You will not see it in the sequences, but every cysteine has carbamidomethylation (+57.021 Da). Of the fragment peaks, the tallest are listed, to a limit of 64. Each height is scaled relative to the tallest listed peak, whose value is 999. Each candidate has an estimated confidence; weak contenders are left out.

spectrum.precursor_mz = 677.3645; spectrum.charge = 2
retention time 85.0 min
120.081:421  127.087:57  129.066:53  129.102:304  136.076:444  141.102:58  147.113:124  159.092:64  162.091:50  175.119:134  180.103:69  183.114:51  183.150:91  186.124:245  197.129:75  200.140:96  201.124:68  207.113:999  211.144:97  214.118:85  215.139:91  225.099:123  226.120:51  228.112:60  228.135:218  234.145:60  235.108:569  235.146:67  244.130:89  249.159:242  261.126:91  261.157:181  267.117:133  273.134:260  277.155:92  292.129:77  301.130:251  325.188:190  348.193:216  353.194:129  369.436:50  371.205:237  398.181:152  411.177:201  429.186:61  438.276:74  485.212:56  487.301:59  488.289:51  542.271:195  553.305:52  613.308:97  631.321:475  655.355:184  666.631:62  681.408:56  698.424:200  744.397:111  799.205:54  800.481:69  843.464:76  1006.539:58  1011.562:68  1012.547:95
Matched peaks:
  120.081 immonium F
  129.102 y1-H2O
  136.076 immonium Y
  147.113 y1
  183.150 int LP-CO
  207.113 a2
  211.144 int LP
  225.099 int HS
  234.145 y2
  235.108 b2
  249.159 int LY-CO
  261.126 int PY
  277.155 int LY
  348.193 b3
  353.194 y3-H2O
  371.205 y3
  398.181 int PYH
  485.212 int PYHS
  613.308 y5-H2O
  631.321 y5
  744.397 y6
  843.464 y7
  1006.539 y8
Best match: SFLYVLPYHSK, high, 99%
Modifications: none; Formula: C67H96N14O16; Mass error: +1.2 ppm; Matched intensity: 55%; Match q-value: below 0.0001; Source protein: Glycerol-3-phosphate acyltransferase (plsB, B4EYR5); Position in protein: 40-50; Protein's organism: Proteus mirabilis; Neutral mass: 1352.714 Da; Order not shown by the fragments: S1-F2, P7-Y8
Probably co-isolated: HYQLIPINLNK [z=2] - y2 261.157, b2 301.130, b3 429.186, b4 542.271, b5 655.355, y6 698.424

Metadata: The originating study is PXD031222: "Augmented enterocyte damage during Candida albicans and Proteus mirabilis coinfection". Species listed for the study: Candida albicans and Proteus mirabilis HI4320. Recorded for this sample: strain: HI4320; medium: KBM cell culture medium; treatment: none (unconditioned medium); time: 5 h. The sample was digested using trypsin. The mass spectrometer was Q Exactive HF.